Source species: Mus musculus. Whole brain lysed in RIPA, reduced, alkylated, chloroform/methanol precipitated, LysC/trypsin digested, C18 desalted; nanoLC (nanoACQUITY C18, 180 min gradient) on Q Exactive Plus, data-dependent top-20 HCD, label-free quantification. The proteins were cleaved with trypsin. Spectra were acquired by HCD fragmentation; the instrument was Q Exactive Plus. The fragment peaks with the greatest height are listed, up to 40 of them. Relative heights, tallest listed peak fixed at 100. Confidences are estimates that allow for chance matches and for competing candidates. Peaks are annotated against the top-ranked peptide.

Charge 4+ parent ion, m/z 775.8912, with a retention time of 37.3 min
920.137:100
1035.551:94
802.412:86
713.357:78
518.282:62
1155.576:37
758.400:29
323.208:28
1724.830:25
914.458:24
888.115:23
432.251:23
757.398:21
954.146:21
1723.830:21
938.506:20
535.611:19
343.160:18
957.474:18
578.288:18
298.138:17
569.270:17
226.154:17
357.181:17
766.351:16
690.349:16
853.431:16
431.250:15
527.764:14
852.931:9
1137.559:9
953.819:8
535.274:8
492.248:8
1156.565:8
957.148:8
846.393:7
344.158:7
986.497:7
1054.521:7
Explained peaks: 226.154 (internal-PK), 323.208 (internal-PPK), 343.160 (b4), 344.158 (internal-QSQ), 357.181 (y6++), 518.282 (y9++), 535.274 (y14+++), 569.270 (internal-PQSQQ), 713.357 (y6), 802.412 (y14++), 852.931 (y15++), 853.431 (y15++ M+1), 920.137 (y26+++), 938.506 (y8), 953.819 (y27+++), 954.146 (y27+++ M+1), 1035.551 (y9)
Plausible peptides:
- GSPTPSGTRPTTGQATPQSQQPPKPPEQSR (prob. 0.60)
Measured neutral mass: 3099.536 Da